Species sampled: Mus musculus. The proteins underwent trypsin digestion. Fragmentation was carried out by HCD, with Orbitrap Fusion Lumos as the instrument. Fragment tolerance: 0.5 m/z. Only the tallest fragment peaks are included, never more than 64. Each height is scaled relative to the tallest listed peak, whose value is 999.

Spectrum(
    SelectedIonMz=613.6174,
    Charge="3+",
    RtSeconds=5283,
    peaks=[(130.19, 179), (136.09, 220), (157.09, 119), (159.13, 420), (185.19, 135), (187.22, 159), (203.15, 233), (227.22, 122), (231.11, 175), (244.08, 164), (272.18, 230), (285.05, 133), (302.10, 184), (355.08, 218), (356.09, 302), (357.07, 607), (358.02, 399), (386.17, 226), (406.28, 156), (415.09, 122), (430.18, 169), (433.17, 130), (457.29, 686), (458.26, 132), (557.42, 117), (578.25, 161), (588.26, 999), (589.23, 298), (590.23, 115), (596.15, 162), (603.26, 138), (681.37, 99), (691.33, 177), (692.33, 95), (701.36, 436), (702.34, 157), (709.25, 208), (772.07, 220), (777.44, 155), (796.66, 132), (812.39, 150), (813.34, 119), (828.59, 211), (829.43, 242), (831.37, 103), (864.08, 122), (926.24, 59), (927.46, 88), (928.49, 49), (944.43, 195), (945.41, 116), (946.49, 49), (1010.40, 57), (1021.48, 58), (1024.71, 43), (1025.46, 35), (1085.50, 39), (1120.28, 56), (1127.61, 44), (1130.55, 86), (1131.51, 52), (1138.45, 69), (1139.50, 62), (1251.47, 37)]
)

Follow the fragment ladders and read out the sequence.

The precursor sits at m/z 613.6174 with charge 3+, so the neutral mass is 1837.830 Da.

y series, C-terminal end first, starting from the mass of water plus a proton (19.018):
y2 272.18: +253.16 = a gap (could be P + R, in either order)
y3 386.17: +113.99 = N
y4 457.29: +71.12 = A
y5 588.26: +130.97 = M
y6 701.36: +113.10 = L/I
y7 829.43: +128.07 = K/Q
y8 944.43: +115.00 = D
y9 1130.55: +186.12 = W
What is left from the last y ion to MH+: 708.29 = an unread stretch

b series, read from the N-terminus, starting from a proton (1.007):
b2 231.11: +230.10 = a gap (could be D + D, or E + T, or M + V, in either order)
b4 433.17: +202.06 = a gap (could be A + M, or D + S, or T + T, in either order)
b5 596.15: +162.98 = Y
b6 709.25: +113.10 = L/I
b8 1010.40: +301.15 = a gap (could be D + W, in either order)
b9 1138.45: +128.05 = K/Q
b10 1251.47: +113.02 = L/I

So far the sequence reads {230.10}{202.06}YLWD(K/Q)LMAN{253.16}, with masses in place of the unread parts. Leu and Ile weigh the same, so both are written L.

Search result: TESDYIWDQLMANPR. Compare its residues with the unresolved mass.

TE weighs 230.090, for the gap of 230.10.
SD weighs 202.059, for the gap of 202.06.
PR weighs 253.154, for the gap of 253.16.
Whole peptide: calculated 1837.830 Da, measured 1837.830.

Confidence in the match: 99%
Fragment ions: 136.09 (immonium Y), 157.09 (y1-H2O), 159.13 (immonium W), 203.15 (a2), 231.11 (b2), 272.18 (y2), 386.17 (y3), 415.09 (b4-H2O or y7(2+)), 433.17 (b4), 457.29 (y4), 458.26 (y4 M+1), 578.25 (b5-H2O), 588.26 (y5), 589.23 (y5 M+1), 596.15 (b5), 691.33 (b6-H2O), 692.33 (b6-H2O M+1), 701.36 (y6), 702.34 (y6 M+1), 709.25 (b6), 812.39 (y7-NH3), 829.43 (y7), 927.46 (y8-NH3), 928.49 (y8-NH3 M+1), 944.43 (y8), 945.41 (y8 M+1), 1010.40 (b8), 1130.55 (y9), 1131.51 (y9 M+1), 1138.45 (b9), 1139.50 (b9 M+1), 1251.47 (b10)